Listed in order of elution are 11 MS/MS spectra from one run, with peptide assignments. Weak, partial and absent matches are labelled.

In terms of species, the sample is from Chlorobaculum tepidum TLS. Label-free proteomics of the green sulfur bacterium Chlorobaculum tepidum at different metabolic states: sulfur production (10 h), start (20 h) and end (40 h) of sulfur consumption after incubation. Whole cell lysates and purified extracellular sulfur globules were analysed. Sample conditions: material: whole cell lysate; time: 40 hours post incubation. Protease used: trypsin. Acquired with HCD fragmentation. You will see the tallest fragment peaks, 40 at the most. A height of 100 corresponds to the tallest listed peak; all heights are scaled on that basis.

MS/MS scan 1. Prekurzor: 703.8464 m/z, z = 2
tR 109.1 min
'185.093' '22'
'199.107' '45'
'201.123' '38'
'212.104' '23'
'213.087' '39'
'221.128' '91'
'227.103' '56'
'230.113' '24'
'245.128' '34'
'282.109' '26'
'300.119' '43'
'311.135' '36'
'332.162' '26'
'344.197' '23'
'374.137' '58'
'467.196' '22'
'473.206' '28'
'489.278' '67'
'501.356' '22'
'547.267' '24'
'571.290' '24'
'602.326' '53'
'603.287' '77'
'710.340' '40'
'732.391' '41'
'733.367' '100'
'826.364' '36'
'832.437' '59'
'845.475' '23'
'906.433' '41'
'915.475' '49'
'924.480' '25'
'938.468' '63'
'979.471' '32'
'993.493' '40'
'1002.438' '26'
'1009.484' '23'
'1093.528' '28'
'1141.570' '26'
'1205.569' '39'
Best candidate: VTPEM[Oxidation]VMAQVER selected as M+1
Reliability: 90%
Modified residues: oxidation on M5 | Molecular formula: C58H100N16O20S2 | Explained intensity: 37% | Source protein: Phospholipase C/D domain-containing protein (CT0571, Q8KEW1)
Interpreted peaks: 201.123 = b2 | 374.137 = internal-PEM[Oxidation] | 473.206 = internal-PEM[Oxidation]V | 571.290 = y10-CH4SO++ | 602.326 = y5 | 603.287 = y10++ | 733.367 = y6 | 832.437 = y7 | 915.475 = y8-CH4SO | 979.471 = y8 | 1141.570 = y10-CH4SO | 1205.569 = y10

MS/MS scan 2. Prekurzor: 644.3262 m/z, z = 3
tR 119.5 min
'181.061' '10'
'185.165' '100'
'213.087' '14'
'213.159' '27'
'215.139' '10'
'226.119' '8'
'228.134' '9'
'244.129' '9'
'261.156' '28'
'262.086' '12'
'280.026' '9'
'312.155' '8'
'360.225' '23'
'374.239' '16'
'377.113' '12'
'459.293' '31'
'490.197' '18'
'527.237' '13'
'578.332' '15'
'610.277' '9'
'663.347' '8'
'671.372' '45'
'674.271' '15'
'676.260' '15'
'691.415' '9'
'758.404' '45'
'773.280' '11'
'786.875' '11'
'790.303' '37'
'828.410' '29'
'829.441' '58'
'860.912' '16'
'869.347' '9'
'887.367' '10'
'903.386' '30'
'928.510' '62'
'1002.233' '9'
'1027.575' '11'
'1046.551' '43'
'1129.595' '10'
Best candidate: NM[Oxidation]DIADNLVVASPDVGGVK selected as M+1
Reliability: 99%
Modified residues: oxidation on M2 | Molecular formula: C81H136N22O30S | Explained intensity: 66% | Source protein: Ribose-phosphate pyrophosphokinase (prs, Q8KCQ2)
Interpreted peaks: 185.165 = internal-LV-CO | 213.087 = internal-PD | 213.159 = internal-LV | 228.134 = internal-NL | 262.086 = b2 | 312.155 = internal-PDV | 360.225 = y4 | 377.113 = b3 | 459.293 = y5 | 490.197 = b4 | 671.372 = y7 | 676.260 = b6 | 758.404 = y8 | 773.280 = b7-NH3 | 790.303 = b7 | 829.441 = y9 | 903.386 = b8 | 928.510 = y10 | 1027.575 = y11

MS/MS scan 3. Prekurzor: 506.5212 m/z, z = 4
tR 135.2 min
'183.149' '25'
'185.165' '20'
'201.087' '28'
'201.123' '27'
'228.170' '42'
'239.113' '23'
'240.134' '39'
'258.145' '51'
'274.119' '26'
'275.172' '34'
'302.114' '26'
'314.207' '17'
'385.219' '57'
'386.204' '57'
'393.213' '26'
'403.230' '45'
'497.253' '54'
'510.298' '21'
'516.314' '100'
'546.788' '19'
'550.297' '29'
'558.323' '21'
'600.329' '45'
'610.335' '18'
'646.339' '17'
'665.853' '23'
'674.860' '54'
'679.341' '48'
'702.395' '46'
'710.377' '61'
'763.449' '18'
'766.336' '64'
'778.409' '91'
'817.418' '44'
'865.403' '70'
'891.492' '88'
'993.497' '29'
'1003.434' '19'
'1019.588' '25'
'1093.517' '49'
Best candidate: VKPETHTAEVLDWLQQK selected as M+1
Reliability: 99%
Modified residues: none | Molecular formula: C91H144N24O28 | Explained intensity: 38% | Source protein: thioredoxin-dependent peroxiredoxin (bcp-1, Q8KEM5)
Interpreted peaks: 228.170 = b2 | 258.145 = y2-NH3 | 275.172 = y2 | 385.219 = y3-H2O | 386.204 = y3-NH3 | 403.230 = y3 | 497.253 = b9++ | 516.314 = y4 | 546.788 = b10++ | 665.853 = y11++ | 702.395 = y5 | 817.418 = y6 | 993.497 = b9

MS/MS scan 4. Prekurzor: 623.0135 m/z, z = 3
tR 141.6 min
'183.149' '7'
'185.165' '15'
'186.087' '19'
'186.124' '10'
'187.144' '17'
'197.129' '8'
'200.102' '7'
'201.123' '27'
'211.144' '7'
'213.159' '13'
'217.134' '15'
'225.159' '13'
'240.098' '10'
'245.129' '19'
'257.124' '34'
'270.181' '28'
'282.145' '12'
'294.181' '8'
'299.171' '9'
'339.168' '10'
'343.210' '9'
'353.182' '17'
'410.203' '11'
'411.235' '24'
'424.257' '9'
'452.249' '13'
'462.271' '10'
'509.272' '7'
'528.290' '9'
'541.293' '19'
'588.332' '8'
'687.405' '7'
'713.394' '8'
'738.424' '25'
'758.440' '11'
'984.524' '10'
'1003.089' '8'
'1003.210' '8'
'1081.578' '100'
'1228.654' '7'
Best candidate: VAVIGQAFPYT[Dehydrated]PIANPAR
Reliability: 40%
Next best: something else, 60%
Interpreted peaks: 257.124 = internal-GQA | 270.181 = b3 | 294.181 = internal-T[Dehydrated]PI | 299.171 = internal-IGQ | 343.210 = y3 | 411.235 = y8++ | 528.290 = y5 | 541.293 = y10++ | 738.424 = y7 | 984.524 = y9 | 1081.578 = y10 | 1228.654 = y11

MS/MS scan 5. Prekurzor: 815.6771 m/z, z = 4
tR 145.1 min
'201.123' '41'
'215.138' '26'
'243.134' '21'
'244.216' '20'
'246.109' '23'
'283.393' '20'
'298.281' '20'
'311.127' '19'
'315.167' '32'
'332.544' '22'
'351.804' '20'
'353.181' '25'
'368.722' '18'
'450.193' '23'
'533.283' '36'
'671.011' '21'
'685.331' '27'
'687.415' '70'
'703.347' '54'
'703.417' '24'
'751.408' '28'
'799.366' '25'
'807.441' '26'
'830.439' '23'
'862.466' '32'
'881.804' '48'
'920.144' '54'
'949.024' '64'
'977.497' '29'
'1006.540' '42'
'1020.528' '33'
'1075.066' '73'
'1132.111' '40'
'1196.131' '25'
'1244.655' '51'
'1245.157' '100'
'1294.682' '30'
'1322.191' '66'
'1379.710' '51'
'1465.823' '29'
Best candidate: ISSTIDGPPELHDFQRPVNGGGPSLGAVLATR selected as M+1
Reliability: 90%
Modified residues: none | Molecular formula: C142H228N42O46 | Explained intensity: 37% | Source protein: AslB/AtsB family protein (CT0792, Q8KE97)
Interpreted peaks: 201.123 = b2 | 687.415 = y7 | 862.466 = y25+++ | 949.024 = y19++ | 1006.540 = y20++ | 1075.066 = y21++ | 1196.131 = y23++ | 1244.655 = y24++ | 1245.157 = y24++ isotope | 1465.823 = y16

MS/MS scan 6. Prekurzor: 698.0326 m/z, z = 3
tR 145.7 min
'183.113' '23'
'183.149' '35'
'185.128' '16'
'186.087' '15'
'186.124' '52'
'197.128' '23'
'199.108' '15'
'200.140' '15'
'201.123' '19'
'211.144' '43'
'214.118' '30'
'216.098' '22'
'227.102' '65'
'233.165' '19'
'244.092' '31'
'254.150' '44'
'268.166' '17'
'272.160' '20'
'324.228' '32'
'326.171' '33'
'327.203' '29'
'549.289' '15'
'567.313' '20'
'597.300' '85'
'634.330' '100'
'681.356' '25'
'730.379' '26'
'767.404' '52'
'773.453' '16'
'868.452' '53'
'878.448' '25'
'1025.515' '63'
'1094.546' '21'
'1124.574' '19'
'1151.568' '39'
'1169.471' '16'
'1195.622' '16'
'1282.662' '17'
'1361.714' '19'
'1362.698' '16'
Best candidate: NEPLLYPLGPETGIGYTTR selected as M+1
Reliability: 90%
Modified residues: none | Molecular formula: C95H147N23O30 | Explained intensity: 41% | Source protein: Polysulfide reductase, subunit A, putative (CT0496, Q8KF36)
Interpreted peaks: 216.098 = a2 | 244.092 = b2 | 254.150 = internal-TGI-H2O | 268.166 = internal-PLG | 272.160 = internal-TGI | 324.228 = internal-PLL | 567.313 = b5 | 597.300 = y5 | 681.356 = y13++ | 730.379 = b6 | 767.404 = y7 | 868.452 = y8 | 1094.546 = y10 | 1151.568 = y11 | 1361.714 = y13

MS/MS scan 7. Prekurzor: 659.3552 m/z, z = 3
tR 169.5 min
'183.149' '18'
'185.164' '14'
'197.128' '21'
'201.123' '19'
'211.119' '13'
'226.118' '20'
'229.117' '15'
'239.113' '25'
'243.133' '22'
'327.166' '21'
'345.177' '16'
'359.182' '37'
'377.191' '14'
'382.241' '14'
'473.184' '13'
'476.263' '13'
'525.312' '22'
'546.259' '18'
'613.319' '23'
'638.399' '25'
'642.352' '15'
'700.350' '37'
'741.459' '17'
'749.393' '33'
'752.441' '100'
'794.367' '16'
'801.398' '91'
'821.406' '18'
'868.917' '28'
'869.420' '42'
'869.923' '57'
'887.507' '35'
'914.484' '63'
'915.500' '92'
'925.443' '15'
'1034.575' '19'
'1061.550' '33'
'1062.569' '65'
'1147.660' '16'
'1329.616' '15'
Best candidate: RPIASLNYFLTSHVW[Oxidation]R
Reliability: 75%
Next best: something else, 25%
Interpreted peaks: 201.123 = internal-SL | 359.182 = y2-H2O | 377.191 = y2 | 476.263 = y3 | 525.312 = b5 | 613.319 = y4 | 638.399 = b6 | 700.350 = y5 | 752.441 = b7 | 801.398 = y6 | 887.507 = a8 | 914.484 = y7 | 915.500 = b8 | 1034.575 = a9 | 1061.550 = y8 | 1062.569 = b9

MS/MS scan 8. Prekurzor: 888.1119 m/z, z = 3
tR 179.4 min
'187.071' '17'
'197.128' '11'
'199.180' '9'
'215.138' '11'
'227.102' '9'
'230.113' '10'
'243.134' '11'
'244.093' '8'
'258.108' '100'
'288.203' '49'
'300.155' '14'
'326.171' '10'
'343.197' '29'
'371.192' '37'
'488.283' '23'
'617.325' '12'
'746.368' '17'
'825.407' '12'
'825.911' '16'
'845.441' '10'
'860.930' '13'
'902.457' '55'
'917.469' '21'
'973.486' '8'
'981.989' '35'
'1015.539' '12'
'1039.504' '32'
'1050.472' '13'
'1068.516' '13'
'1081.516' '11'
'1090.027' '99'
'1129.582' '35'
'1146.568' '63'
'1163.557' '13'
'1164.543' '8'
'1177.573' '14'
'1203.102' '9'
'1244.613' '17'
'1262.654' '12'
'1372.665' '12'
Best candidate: unidentified

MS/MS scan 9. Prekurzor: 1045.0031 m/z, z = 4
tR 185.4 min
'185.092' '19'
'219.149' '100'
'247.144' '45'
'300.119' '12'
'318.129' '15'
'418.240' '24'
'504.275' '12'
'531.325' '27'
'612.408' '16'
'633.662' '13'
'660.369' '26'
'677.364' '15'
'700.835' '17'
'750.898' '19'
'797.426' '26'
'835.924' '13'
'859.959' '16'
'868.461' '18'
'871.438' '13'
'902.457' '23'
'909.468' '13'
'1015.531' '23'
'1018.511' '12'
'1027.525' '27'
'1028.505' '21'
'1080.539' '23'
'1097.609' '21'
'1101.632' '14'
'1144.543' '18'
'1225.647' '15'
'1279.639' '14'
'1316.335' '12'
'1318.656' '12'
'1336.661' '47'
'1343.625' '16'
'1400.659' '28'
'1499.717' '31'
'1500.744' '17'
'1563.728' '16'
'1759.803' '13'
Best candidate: FVTTDPVSAHELHLLQQFFAAEMYGGAAEM[Oxidation]AHELGVSR selected as M+1
Reliability: 80%
Next best: something else, 20%
Interpreted peaks: 219.149 = a2 | 247.144 = b2 | 300.119 = internal-TTD-H2O | 318.129 = internal-TTD | 418.240 = y4 | 531.325 = y5 | 660.369 = y6 | 700.835 = y14++ | 797.426 = y7 | 868.461 = y8 | 1080.539 = y10-CH4SO | 1144.543 = y10 | 1279.639 = b12-H2O | 1336.661 = y14-CH4SO | 1343.625 = y13 | 1400.659 = y14 | 1499.717 = y15-CH4SO | 1563.728 = y15 | 1759.803 = y17-CH4SO

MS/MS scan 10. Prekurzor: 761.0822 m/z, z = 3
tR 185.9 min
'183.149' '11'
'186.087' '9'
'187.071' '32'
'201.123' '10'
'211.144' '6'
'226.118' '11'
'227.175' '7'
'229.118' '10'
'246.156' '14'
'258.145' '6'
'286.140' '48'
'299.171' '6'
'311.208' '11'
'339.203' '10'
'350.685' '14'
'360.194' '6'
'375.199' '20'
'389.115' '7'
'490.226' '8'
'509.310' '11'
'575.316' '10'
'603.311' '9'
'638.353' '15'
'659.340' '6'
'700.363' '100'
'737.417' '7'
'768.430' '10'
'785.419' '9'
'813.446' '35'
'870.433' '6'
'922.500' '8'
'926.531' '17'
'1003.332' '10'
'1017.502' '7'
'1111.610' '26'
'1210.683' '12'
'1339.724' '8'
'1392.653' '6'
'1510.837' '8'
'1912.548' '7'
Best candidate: DAVFPAGIAVEVGQLIPLDEAR selected as M+1
Reliability: 99%
Modified residues: none | Molecular formula: C103H166N26O32 | Explained intensity: 77% | Source protein: UDP-N-acetylenolpyruvoylglucosamine reductase (murB, Q8KD27)
Interpreted peaks: 183.149 = internal-IP-CO | 186.087 = internal-GQ | 187.071 = b2 | 201.123 = internal-VE-CO | 211.144 = internal-IP | 226.118 = internal-PAG | 227.175 = internal-LI | 229.118 = internal-VE | 246.156 = y2 | 258.145 = a3 | 286.140 = b3 | 299.171 = internal-GQL | 339.203 = internal-PAGI | 350.685 = y6++ | 375.199 = y3 | 490.226 = y4 | 509.310 = internal-PAGIAV | 603.311 = y5 | 700.363 = y6 | 813.446 = y7 | 926.531 = y8 | 1111.610 = y10 | 1210.683 = y11 | 1339.724 = y12

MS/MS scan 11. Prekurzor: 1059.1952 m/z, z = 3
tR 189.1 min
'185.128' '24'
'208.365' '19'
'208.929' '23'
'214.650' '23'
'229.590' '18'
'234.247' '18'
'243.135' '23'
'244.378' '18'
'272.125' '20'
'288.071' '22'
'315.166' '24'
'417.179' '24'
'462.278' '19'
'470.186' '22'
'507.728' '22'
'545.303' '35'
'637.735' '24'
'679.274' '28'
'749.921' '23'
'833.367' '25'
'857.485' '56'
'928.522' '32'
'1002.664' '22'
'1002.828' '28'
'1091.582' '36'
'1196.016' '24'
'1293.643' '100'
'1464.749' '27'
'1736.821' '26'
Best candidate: TSTVDM[Oxidation]SLTASLNLFNGLSDYAALQAALDR selected as M+1
Reliability: 55%
Next best: something else, 45%
Interpreted peaks: 272.125 = b3-H2O | 315.166 = internal-SLN | 545.303 = y5 | 833.367 = b8-H2O | 857.485 = y8 | 928.522 = y9 | 1091.582 = y10 | 1293.643 = y12